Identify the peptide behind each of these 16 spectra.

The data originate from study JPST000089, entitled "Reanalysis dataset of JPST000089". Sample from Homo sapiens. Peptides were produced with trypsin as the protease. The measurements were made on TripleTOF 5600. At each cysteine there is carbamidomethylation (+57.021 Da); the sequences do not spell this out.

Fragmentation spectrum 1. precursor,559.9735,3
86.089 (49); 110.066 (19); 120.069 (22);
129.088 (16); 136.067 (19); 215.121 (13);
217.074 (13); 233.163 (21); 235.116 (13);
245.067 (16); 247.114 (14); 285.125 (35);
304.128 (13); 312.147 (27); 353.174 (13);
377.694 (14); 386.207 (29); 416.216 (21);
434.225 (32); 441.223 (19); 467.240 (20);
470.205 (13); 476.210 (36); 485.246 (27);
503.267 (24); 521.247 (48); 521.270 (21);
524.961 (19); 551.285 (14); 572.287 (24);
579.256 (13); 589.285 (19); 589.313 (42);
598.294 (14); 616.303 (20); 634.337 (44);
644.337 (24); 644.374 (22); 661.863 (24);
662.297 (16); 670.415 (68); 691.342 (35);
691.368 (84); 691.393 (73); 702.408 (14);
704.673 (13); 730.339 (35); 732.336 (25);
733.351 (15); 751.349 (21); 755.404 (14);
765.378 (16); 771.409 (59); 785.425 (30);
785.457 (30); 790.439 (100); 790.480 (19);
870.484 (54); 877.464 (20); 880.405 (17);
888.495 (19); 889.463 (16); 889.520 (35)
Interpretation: IPTYNISVVGLSGTEK [90%]
Elemental formula: C75H124N18O25
Error: +0.1 ppm
Intensity explained: 27%
Taxon: Homo sapiens
Measured neutral mass: 1676.899 Da
Assignments: y4-H2O = 416.216 | y4 = 434.225 | y5 = 521.247 | y6 = 634.337 | y7 = 691.368 | b7-H2O = 771.409 | y8 = 790.439 | b8-H2O = 870.484 | b8 = 888.495

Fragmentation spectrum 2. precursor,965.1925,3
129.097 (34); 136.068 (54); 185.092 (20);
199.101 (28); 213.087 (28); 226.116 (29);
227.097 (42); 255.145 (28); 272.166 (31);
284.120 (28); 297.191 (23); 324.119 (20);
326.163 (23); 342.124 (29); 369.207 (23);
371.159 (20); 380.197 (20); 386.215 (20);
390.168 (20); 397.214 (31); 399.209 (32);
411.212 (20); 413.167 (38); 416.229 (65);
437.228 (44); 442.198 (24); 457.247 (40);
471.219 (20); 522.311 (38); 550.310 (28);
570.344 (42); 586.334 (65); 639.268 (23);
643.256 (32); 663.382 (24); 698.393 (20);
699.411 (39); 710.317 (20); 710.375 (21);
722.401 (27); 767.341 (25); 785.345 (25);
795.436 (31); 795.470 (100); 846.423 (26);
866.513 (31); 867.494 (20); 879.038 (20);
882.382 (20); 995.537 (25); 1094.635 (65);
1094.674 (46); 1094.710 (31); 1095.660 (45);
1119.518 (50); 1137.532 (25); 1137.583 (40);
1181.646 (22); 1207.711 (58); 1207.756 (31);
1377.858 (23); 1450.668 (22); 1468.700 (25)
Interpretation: GPSGEAGTAGPPGTPGPQGLLGAPGILGLPGSR [90%]
Elemental formula: C126H205N37O41
Error: +16.0 ppm
Intensity explained: 32%
Taxon: Homo sapiens
Measured neutral mass: 2892.556 Da
Assignments: internal PSGE = 371.159 | internal PGPQ = 380.197 | y4 = 416.229 | internal PSGEA = 442.198 | y6 = 586.334 | b8-H2O = 639.268 | y7 = 699.411 | b9-H2O = 710.317 | b10-H2O = 767.341 | b10 = 785.345 | y8-NH3 = 795.470 | b11 = 882.382 | y12 = 1094.635 | b14-H2O = 1119.518 | b14 = 1137.532 | y13 = 1207.711

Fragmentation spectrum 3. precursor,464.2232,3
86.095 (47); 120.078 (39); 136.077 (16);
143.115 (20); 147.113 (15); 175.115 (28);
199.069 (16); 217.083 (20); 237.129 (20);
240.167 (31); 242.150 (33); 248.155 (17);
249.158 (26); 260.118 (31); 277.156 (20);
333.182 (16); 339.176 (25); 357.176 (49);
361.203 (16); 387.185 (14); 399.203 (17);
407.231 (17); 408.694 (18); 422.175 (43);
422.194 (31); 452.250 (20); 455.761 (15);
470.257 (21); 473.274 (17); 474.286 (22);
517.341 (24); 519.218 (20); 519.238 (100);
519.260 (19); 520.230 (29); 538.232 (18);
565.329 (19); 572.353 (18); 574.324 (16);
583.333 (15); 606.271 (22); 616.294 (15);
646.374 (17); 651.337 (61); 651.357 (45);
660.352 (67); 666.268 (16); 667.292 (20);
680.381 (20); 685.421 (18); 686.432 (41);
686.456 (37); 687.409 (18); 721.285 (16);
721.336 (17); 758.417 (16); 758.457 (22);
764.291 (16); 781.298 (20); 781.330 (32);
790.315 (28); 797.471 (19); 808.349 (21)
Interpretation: ENLLLSDSPSCR [99%]
Elemental formula: C56H95N17O22S
Error: -5.8 ppm
Intensity explained: 27%
Taxon: Homo sapiens
Measured neutral mass: 1389.648 Da
Assignments: Imm-L/I = 86.095 | y1 = 175.115 | y4^2 = 260.118 | b3 = 357.176 | y3 = 422.175 | b4-H2O = 452.250 | b4 = 470.257 | y4 = 519.238 | b5-H2O = 565.329 | b5 = 583.333 | y5 = 606.271 | y6 = 721.285 | y7-H2O = 790.315

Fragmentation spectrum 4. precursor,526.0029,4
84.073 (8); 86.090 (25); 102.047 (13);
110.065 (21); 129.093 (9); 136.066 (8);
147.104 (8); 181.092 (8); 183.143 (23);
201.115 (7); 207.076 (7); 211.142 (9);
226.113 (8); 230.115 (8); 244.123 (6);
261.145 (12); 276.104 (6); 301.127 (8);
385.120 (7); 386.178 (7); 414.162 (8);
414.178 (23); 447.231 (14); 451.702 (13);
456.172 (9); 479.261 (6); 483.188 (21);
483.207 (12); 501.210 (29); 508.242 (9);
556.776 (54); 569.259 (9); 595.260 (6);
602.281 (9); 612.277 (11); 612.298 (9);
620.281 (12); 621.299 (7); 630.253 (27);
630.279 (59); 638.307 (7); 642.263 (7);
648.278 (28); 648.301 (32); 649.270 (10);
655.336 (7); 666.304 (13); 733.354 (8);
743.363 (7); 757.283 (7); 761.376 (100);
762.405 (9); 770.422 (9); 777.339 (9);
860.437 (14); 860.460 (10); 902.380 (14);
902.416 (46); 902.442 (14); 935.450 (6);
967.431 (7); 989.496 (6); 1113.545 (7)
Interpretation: [Acetyl]-AYHSFLVEPISCHAWNK [99%]
Elemental formula: C97H137N25O26S
Error: -3.0 ppm
Intensity explained: 47%
Taxon: Homo sapiens
Measured neutral mass: 2099.982 Da
Assignments: a3 = 386.178 | b3 = 414.178 | y3 = 447.231 | y7^2 = 451.702 | b4-H2O = 483.207 | b4 = 501.210 | y8^2 = 508.242 | y9^2 = 556.776 | y10-H2O^2 = 612.277 | a5 = 620.281 | y10^2 = 621.299 | b5-H2O = 630.279 | y5-NH3 = 638.307 | b5 = 648.278 | y5 = 655.336 | internal PISCHA = 666.304 | b6-H2O = 743.363 | b6 = 761.376 | b7 = 860.437 | y7 = 902.380

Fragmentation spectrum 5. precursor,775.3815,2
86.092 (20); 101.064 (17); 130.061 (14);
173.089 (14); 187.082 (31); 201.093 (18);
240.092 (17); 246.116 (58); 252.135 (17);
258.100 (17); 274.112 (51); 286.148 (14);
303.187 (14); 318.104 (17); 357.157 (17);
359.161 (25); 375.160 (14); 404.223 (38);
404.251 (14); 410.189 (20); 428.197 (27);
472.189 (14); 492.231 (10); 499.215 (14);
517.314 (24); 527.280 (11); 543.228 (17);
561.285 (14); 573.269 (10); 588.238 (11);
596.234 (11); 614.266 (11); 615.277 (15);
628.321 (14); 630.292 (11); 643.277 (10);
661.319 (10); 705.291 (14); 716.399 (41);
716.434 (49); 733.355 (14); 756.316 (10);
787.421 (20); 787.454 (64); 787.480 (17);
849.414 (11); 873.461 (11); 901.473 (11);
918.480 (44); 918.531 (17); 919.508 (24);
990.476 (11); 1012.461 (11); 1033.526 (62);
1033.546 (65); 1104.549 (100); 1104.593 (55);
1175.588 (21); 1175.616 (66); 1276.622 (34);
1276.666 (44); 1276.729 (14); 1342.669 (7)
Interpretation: SWTAADMAAQITKR [90%]
Elemental formula: C66H108N20O21S
Error: -15.1 ppm
Intensity explained: 25%
Measured neutral mass: 1548.748 Da
Assignments: b3-H2O = 357.157 | b3 = 375.160 | b4-H2O = 428.197 | b6-H2O = 614.266 | y6 = 716.434 | y7 = 787.480 | y8 = 918.531 | y9 = 1033.546 | y10 = 1104.593 | y11 = 1175.616 | y12 = 1276.666

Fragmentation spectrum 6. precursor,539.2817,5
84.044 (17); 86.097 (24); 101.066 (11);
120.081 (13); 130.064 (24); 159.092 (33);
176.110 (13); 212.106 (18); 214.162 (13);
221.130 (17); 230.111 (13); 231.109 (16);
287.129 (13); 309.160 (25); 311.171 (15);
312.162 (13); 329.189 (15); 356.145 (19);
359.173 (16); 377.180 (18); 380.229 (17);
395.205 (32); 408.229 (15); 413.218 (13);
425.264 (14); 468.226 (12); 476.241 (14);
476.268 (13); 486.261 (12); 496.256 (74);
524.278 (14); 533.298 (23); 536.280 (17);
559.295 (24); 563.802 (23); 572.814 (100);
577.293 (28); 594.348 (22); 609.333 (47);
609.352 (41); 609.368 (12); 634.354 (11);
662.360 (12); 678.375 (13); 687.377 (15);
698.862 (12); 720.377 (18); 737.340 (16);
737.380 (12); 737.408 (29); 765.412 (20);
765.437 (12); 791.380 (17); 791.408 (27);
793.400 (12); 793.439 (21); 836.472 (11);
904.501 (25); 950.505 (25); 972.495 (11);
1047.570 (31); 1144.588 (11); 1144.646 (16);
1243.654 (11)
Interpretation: FTQVTPTSLSAQWTPPNVQLTGYR [90%]
Elemental formula: C122H186N32O37
Error: +2.4 ppm
Intensity explained: 52%
Taxon: Homo sapiens
Measured neutral mass: 2691.372 Da
Assignments: Imm-Q-NH3 = 84.044 | Imm-L/I = 86.097 | Imm-F = 120.081 | Imm-W = 159.092 | a2 = 221.130 | internal TQ = 230.111 | b2-H2O = 231.109 | internal PNV = 311.171 | b3-H2O = 359.173 | b3 = 377.180 | y3 = 395.205 | b4 = 476.241 | y4 = 496.256 | y9^2 = 524.278 | internal PPNVQ = 536.280 | b5-H2O = 559.295 | y10-H2O^2 = 563.802 | y10^2 = 572.814 | b5 = 577.293 | y5 = 609.333 | y6-NH3 = 720.377 | y6 = 737.380 | y7 = 836.472 | y8 = 950.505 | y9 = 1047.570 | y10 = 1144.588 | b12-H2O = 1243.654

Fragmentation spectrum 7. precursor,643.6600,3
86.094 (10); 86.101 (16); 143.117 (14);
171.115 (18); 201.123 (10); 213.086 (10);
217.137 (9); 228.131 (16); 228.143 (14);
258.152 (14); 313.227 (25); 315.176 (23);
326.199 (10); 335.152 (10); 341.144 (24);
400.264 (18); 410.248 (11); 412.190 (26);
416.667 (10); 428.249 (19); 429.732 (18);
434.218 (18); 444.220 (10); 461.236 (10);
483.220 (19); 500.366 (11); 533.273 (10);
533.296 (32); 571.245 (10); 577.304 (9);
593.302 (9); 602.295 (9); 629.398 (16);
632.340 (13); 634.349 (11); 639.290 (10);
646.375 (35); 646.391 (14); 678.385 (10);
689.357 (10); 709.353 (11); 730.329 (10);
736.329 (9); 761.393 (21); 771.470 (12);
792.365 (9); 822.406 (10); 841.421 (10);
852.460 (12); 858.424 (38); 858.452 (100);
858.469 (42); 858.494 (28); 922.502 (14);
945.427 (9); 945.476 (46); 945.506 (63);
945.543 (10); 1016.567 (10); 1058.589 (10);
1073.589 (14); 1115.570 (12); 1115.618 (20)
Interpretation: [Gln->pyro-Glu]-QTQAASASQGSASAAEVLLR [90%]
Elemental formula: C79H133N25O31
Error: -0.9 ppm
Intensity explained: 13%
Taxon: Homo sapiens
Measured neutral mass: 1927.958 Da
Assignments: Imm-L/I = 86.094 | b2 = 213.086 | b3 = 341.144 | b5 = 483.220 | y5 = 629.398 | y7 = 771.470 | y8 = 858.494 | y10 = 1016.567 | y11 = 1073.589

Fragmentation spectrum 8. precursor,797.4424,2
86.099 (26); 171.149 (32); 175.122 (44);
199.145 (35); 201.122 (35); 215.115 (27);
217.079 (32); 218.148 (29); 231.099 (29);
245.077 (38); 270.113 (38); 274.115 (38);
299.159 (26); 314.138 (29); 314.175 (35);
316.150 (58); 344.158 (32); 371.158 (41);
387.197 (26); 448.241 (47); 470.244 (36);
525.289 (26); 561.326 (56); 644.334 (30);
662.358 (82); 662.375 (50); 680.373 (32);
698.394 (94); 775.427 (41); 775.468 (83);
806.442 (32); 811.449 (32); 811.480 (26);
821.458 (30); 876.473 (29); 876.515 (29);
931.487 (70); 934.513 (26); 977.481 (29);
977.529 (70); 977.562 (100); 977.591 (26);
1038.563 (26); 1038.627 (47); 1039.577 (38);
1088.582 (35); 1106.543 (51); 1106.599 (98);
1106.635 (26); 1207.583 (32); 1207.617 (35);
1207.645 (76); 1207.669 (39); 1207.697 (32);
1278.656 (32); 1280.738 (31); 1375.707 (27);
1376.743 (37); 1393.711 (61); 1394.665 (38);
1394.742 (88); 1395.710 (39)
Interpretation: VVDELNLLHTELAK [90%]
Elemental formula: C71H120N18O23
Error: -4.5 ppm
Intensity explained: 18%
Taxon: Homo sapiens
Measured neutral mass: 1592.870 Da
Assignments: Imm-L/I = 86.099 | a2 = 171.149 | b2 = 199.145 | y2-NH3 = 201.122 | y2 = 218.148 | b3 = 314.175 | y5 = 561.326 | y6-H2O = 680.373 | y6 = 698.394 | y7 = 811.480 | y11 = 1280.738 | b12 = 1376.743

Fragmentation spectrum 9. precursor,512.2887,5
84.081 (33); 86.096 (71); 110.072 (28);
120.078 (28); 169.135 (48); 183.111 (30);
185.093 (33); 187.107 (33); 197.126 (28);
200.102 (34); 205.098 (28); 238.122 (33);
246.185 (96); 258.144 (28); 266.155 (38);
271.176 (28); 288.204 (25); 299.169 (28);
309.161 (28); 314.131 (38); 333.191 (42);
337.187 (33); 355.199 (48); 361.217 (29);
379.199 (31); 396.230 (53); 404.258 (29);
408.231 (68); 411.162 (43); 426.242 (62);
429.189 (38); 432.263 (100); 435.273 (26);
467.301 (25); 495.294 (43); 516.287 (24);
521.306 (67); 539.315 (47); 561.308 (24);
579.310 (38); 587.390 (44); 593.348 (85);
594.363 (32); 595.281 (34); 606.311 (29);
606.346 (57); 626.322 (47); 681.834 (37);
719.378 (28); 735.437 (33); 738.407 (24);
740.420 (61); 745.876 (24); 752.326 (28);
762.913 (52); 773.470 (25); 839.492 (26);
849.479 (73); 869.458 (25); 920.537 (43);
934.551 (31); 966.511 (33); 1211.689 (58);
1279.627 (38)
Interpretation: APSVALPVAQVPTDPGHFSVLLDVK [90%]
Elemental formula: C118H189N29O34
Error: +4.7 ppm
Intensity explained: 43%
Taxon: Homo sapiens
Measured neutral mass: 2556.407 Da
Assignments: Imm-K-NH3 = 84.081 | Imm-L/I = 86.096 | Imm-H = 110.072 | Imm-F = 120.078 | b3-H2O = 238.122 | y2 = 246.185 | internal SVA = 258.144 | b4-H2O = 337.187 | b4 = 355.199 | y3 = 361.217 | b5-H2O = 408.231 | b5 = 426.242 | internal GHFS = 429.189 | internal PVAQV = 495.294 | b6-H2O = 521.306 | b6 = 539.315 | y5 = 587.390 | y11^2 = 606.346 | b8 = 735.437 | y14^2 = 762.913 | y7 = 773.470 | y8 = 920.537 | b10 = 934.551 | y11 = 1211.689

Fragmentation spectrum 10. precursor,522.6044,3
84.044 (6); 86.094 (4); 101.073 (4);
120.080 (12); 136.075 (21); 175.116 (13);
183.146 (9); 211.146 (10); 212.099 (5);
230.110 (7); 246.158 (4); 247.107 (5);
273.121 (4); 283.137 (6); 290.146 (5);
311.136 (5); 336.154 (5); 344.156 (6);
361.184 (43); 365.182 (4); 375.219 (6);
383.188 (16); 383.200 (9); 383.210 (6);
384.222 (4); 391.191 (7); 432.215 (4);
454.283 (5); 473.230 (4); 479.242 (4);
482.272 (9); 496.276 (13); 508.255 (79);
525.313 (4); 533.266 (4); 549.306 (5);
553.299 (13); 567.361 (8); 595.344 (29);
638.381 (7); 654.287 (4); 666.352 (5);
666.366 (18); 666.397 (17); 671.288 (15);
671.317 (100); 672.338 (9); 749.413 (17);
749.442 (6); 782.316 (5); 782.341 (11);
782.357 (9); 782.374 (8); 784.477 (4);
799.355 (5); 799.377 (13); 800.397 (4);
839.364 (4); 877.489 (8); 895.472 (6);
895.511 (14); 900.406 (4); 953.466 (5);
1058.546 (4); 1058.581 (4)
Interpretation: LPIGDVATQYFADR [99%]
Elemental formula: C71H108N18O22
Error: +1.8 ppm
Intensity explained: 63%
Taxon: Homo sapiens
Measured neutral mass: 1564.791 Da
Assignments: Imm-Q-NH3 = 84.044 | Imm-L/I = 86.094 | Imm-F = 120.080 | Imm-Y = 136.075 | y1 = 175.116 | a2 = 183.146 | b2 = 211.146 | y2-NH3 = 273.121 | y2 = 290.146 | y3-NH3 = 344.156 | y3 = 361.184 | y6-H2O^2 = 391.191 | b5 = 496.276 | y4 = 508.255 | internal PIGDVA = 553.299 | b6 = 595.344 | y5-NH3 = 654.287 | y5 = 671.317 | b8-H2O = 749.413 | y6-NH3 = 782.341 | y6 = 799.377 | b9-H2O = 877.489 | b9 = 895.472 | y7 = 900.406 | y8-H2O = 953.466 | b10 = 1058.546

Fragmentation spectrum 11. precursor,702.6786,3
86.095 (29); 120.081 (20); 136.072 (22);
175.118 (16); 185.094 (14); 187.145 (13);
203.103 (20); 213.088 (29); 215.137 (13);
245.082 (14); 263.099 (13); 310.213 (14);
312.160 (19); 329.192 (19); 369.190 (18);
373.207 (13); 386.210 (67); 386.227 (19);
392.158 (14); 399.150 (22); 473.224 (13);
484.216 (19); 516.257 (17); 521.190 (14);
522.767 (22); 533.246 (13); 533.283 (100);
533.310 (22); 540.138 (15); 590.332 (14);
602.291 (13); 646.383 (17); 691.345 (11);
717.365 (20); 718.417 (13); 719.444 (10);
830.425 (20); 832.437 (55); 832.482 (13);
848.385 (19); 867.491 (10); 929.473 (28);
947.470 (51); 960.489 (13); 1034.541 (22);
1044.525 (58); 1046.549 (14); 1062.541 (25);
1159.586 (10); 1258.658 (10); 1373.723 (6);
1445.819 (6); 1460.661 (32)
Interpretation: LTIFDEEVDPDEGLFGPGR [99%]
Elemental formula: C94H140N22O33
Error: +8.8 ppm
Intensity explained: 57%
Taxon: Homo sapiens
Measured neutral mass: 2105.014 Da
Assignments: Imm-L/I = 86.095 | Imm-F = 120.081 | y1 = 175.118 | y4-NH3^2 = 185.094 | a2 = 187.145 | internal DP = 213.088 | b2 = 215.137 | b3-H2O = 310.213 | y3 = 329.192 | y4-NH3 = 369.190 | y4 = 386.210 | internal PDEG = 399.150 | y5-NH3 = 516.257 | internal FDEE = 521.190 | y10^2 = 522.767 | y5 = 533.283 | y8 = 832.437 | b8-H2O = 929.473 | b8 = 947.470 | y10 = 1044.525 | b13 = 1460.661

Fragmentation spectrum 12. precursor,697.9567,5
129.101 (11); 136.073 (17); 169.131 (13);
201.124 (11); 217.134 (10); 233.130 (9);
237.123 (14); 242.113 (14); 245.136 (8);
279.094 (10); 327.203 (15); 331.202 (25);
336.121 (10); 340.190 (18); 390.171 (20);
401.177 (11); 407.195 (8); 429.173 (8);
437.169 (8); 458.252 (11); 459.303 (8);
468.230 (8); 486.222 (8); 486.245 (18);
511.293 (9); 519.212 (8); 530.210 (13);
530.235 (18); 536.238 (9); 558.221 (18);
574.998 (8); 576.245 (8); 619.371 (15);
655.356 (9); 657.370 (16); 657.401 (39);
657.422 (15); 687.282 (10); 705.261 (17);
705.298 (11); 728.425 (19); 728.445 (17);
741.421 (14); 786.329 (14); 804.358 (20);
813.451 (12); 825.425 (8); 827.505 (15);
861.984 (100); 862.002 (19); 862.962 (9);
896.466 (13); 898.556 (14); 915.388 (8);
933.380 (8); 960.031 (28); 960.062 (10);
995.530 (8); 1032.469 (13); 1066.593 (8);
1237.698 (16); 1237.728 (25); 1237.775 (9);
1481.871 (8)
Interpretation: EEGPYEVEVTYDGVPVPGSPFPLEAVAPTKPSK [90%]
Elemental formula: C160H241N35O52
Error: +5.2 ppm
Intensity explained: 60%
Taxon: Homo sapiens
Measured neutral mass: 3484.747 Da
Assignments: Imm-Y = 136.073 | internal VT = 201.124 | internal PGS = 242.113 | internal PTK = 327.203 | y3 = 331.202 | internal YDG = 336.121 | internal PLE = 340.190 | internal PYE = 390.171 | internal TYDG = 437.169 | y4 = 459.303 | internal PTKPS = 511.293 | b5-H2O = 558.221 | y17^3 = 574.998 | b5 = 576.245 | y12^2 = 619.371 | y6 = 657.401 | b6 = 705.261 | y7 = 728.425 | y14^2 = 741.421 | b7-H2O = 786.329 | b7 = 804.358 | y16^2 = 813.451 | y8 = 827.505 | y17^2 = 861.984 | y9 = 898.556 | b8-H2O = 915.388 | b8 = 933.380 | y19^2 = 960.031 | b9 = 1032.469 | y12 = 1237.728 | y14 = 1481.871

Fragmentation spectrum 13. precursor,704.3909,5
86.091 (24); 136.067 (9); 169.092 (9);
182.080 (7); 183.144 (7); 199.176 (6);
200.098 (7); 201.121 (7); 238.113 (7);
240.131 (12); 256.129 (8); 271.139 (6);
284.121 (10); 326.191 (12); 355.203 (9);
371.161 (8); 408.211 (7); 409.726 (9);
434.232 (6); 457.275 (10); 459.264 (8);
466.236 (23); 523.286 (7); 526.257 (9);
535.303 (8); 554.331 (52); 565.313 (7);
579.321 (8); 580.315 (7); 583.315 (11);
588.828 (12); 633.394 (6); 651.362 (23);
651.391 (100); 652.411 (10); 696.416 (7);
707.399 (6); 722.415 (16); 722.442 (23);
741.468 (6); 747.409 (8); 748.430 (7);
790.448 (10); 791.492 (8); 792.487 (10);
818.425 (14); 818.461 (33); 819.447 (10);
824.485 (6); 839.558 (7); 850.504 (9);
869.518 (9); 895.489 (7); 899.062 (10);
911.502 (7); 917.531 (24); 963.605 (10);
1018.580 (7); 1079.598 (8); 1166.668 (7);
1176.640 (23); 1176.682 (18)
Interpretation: LPPGVDPAAVTSALSPEGVLSIQAAPASAQAPPPAAAK [90%]
Elemental formula: C157H257N41O50
Error: +10.0 ppm
Intensity explained: 51%
Taxon: Homo sapiens
Measured neutral mass: 3516.918 Da
Assignments: y2-NH3 = 201.121 | internal PAS = 256.129 | internal QAA = 271.139 | y7^2 = 326.191 | internal SPEG = 371.161 | y5 = 457.275 | internal PPGVD = 466.236 | y6 = 554.331 | b6 = 579.321 | y13-NH3^2 = 580.315 | internal PEGVLS = 583.315 | y13^2 = 588.828 | y15-NH3^2 = 651.362 | y7 = 651.391 | y8 = 722.415 | b8 = 747.409 | a9 = 790.448 | b9 = 818.425 | b10 = 917.531 | b11 = 1018.580 | y12 = 1079.598 | b13 = 1176.640

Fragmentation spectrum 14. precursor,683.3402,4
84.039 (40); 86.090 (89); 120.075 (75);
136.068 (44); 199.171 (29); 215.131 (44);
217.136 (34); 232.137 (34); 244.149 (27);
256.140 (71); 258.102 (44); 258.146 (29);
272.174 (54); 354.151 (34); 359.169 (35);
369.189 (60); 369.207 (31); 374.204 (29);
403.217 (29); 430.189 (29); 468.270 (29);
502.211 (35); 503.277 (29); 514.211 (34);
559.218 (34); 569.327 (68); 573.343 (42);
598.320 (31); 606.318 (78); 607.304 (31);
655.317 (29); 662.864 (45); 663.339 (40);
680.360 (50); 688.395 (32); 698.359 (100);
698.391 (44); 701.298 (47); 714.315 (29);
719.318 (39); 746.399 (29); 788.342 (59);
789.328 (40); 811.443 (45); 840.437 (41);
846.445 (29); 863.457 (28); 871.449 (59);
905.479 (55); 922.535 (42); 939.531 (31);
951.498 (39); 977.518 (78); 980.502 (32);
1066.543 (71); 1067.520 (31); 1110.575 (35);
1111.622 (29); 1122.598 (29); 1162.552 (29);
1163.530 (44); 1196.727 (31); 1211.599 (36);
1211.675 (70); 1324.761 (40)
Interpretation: EGAFDGAASVQELMLTGNQLETVHGR [90%]
Elemental formula: C115H184N34O41S
Error: +8.7 ppm
Intensity explained: 23%
Taxon: Homo sapiens
Measured neutral mass: 2729.332 Da
Assignments: y2 = 232.137 | internal ASV = 258.146 | y3 = 369.207 | y4 = 468.270 | b6-H2O = 559.218 | y11^2 = 606.318 | y12^2 = 662.864 | y6-H2O = 680.360 | y6 = 698.359 | b8-H2O = 701.298 | y7 = 811.443 | y15-H2O^2 = 840.437 | y10 = 1110.575 | y11 = 1211.599

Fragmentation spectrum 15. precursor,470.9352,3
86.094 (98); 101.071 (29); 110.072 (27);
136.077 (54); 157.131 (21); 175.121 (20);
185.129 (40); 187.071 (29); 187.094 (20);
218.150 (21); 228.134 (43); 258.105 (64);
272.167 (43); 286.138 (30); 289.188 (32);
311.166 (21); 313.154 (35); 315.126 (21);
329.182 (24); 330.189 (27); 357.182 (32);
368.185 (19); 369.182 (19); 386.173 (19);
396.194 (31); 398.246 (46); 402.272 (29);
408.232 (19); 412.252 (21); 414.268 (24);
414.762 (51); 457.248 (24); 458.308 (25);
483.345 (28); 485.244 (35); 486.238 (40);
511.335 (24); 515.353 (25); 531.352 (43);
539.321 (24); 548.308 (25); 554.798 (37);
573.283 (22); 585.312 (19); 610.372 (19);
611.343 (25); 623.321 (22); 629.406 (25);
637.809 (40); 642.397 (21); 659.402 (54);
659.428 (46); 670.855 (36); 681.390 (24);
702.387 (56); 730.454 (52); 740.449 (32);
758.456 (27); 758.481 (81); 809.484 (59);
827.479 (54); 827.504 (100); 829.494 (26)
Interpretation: GAVDAAVPTNIIAAK [99%]
Elemental formula: C62H107N17O20
Error: -2.9 ppm
Intensity explained: 30%
Taxon: Homo sapiens
Measured neutral mass: 1409.784 Da
Assignments: Imm-L/I = 86.094 | a2 = 101.071 | y2 = 218.150 | b3 = 228.134 | y3 = 289.188 | internal PTN = 313.154 | internal TNI = 329.182 | b5-H2O = 396.194 | y4 = 402.272 | b6 = 485.244 | y5 = 515.353 | internal PTNII = 539.321 | y6 = 629.406 | y7 = 730.454 | y8-H2O = 809.484 | y8 = 827.504

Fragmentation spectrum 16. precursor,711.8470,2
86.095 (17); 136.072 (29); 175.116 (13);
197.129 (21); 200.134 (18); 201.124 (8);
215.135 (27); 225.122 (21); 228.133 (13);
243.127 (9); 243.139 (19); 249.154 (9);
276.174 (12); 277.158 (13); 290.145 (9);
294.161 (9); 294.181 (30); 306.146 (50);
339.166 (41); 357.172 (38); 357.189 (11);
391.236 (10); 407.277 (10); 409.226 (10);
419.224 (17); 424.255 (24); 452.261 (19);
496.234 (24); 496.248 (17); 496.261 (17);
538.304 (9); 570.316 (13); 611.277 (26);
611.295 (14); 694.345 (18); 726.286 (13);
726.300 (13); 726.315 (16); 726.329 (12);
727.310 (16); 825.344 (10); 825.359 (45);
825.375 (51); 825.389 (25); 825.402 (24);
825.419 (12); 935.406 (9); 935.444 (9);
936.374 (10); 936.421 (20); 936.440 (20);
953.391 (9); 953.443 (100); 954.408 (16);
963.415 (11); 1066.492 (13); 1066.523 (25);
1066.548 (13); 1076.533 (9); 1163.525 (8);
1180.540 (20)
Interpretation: ELNIQVDDSYAR [99%]
Elemental formula: C60H95N17O23
Error: +0.5 ppm
Intensity explained: 39%
Taxon: Homo sapiens
Measured neutral mass: 1421.679 Da
Assignments: Imm-L/I = 86.095 | y1 = 175.116 | a2 = 215.135 | b2-H2O = 225.122 | b3-H2O = 339.166 | b3 = 357.172 | y3 = 409.226 | y4 = 496.248 | y5 = 611.277 | y6 = 726.300 | y7 = 825.375 | y8-H2O = 935.406 | y8-NH3 = 936.421 | y8 = 953.443 | y9 = 1066.523 | y10-NH3 = 1163.525 | y10 = 1180.540